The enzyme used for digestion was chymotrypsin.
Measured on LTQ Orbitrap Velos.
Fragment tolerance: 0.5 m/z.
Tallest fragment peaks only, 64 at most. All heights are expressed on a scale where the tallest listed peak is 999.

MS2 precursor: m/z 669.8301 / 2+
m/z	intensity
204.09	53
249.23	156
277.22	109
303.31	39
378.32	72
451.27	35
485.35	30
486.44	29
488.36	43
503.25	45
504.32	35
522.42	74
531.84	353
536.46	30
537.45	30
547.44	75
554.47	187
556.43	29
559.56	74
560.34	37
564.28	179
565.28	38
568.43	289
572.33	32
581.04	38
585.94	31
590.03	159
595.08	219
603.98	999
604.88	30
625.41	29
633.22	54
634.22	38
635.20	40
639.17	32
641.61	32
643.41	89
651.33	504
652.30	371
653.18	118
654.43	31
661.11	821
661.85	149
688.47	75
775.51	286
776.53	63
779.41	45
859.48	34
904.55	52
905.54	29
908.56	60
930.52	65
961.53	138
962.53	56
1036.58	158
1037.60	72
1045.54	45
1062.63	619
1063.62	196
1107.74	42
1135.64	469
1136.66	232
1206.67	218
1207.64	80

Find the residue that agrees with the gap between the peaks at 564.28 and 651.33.
A difference of 87.05 is observed; it matches serine (S), residue mass 87.03.

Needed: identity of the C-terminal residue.
Asparagine, N.

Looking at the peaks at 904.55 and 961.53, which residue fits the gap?
The peaks are 56.98 apart, matching glycine (G) with residue mass 57.02.

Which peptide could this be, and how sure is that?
{"YITGESKEQVAN": "99%"}

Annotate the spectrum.
603.98 [b11^2] | 661.11 [parent-H2O^2] | 1062.63 [y10] | 651.33 [b6] | 1135.64 [b10] | 531.84 [y10^2] | 568.43 [b10^2] | 775.51 [y7] | 1136.66 [b10 13C] | 1206.67 [b11] | 1063.62 [y10 13C] | 564.28 [b5] | 1036.58 [b9] | 249.23 [a2] | 961.53 [y9] | 277.22 [b2] | 1207.64 [b11 13C] | 688.47 [y6] | 1037.60 [b9 13C] | 378.32 [b3] | 776.53 [y7 13C] | 908.56 [b8] | 962.53 [y9 13C] | 204.09 [y2] | 904.55 [y8] | 779.41 [b7] | 1045.54 [y10-NH3] | 303.31 [y3] | 565.28 [b5 13C] | 560.34 [y5] | 536.46 [a5] | 905.54 [y8 13C]

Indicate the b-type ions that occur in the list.
b2, b3, b5, b6, b7, b8, b9, b10 and b11.

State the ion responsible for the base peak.
That's b11^2 at m/z 603.98, in other words the first 11 residues (YITGESKEQVA), charge 2+.

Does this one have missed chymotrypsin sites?
n = 1; after Y1.